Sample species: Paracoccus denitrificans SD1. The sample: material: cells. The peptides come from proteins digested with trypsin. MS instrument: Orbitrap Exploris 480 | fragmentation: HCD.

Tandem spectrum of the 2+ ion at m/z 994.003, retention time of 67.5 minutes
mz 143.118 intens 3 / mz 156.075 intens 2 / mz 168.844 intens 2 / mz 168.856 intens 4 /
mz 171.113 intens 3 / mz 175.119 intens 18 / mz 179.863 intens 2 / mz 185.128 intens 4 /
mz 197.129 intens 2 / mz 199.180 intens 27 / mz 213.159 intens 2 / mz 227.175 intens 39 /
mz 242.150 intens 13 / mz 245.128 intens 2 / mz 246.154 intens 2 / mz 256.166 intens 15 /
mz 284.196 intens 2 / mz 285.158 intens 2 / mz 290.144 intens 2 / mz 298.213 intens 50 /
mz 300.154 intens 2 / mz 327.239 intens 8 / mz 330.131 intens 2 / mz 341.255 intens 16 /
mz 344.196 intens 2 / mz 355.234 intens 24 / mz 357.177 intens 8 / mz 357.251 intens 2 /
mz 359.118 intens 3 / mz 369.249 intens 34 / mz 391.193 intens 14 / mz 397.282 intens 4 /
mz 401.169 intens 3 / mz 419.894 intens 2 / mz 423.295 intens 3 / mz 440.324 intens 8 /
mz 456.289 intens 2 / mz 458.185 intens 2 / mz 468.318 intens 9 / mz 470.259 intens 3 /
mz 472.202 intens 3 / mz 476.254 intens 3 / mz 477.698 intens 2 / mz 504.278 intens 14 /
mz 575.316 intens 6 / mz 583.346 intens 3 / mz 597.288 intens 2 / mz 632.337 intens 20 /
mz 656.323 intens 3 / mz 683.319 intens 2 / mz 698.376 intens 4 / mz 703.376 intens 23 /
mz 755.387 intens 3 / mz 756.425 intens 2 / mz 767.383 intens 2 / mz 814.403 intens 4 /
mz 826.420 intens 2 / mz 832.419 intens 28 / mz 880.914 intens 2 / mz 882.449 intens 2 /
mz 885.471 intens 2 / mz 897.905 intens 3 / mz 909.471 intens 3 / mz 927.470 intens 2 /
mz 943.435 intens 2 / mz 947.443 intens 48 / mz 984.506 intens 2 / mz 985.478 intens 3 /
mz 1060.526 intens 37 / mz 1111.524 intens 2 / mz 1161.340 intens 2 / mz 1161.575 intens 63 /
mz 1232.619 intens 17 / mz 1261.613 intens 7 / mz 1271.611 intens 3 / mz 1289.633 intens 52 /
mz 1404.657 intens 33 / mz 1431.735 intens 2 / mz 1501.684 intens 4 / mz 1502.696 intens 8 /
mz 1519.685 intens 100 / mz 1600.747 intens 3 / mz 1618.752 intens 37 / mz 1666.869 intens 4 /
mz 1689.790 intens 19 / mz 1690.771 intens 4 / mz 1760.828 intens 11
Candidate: LLAAVDDGATLDEAGALTDR (99%)
Mods: none
Calculated mass: 1985.9906 Da
Intensity explained: 88%
Cleavages seen: 18 of 19
Source protein: Fmu (Sun) domain protein (Pden_2720, A1B5L0)
Position in protein: 132-151
Species: Paracoccus denitrificans
Neutral mass: 1985.991 Da
Peak labels: y1 175.119, y2 290.144, y3 391.193, y4 504.278, y5 575.316, y6 632.337, y7 703.376, y8 832.419, y9 947.443, y10 1060.526, y11 1161.575, y12 1232.619, y13 1289.633, y14 1404.657, y15 1519.685, y16 1618.752, y17 1689.790, y18 1760.828, y18^2 880.914, b2 227.175, b3 298.213, b4 369.249, b5 468.318, b6 583.346, b7 698.376, b8 755.387, b10 927.470, y8-H2O 814.403, y13-H2O 1271.611, y15-H2O 1501.684, y16-H2O 1600.747, b10-H2O 909.471, a2 199.180, a4 341.255, a5 440.324, AV-CO internal 143.118, AV internal 171.113, LA internal 185.128, AAV internal 242.150, LAA internal 256.166, VDD internal 330.131, LAAV internal 355.234, AAVD internal 357.177, DDGA internal 359.118, AVDD internal 401.169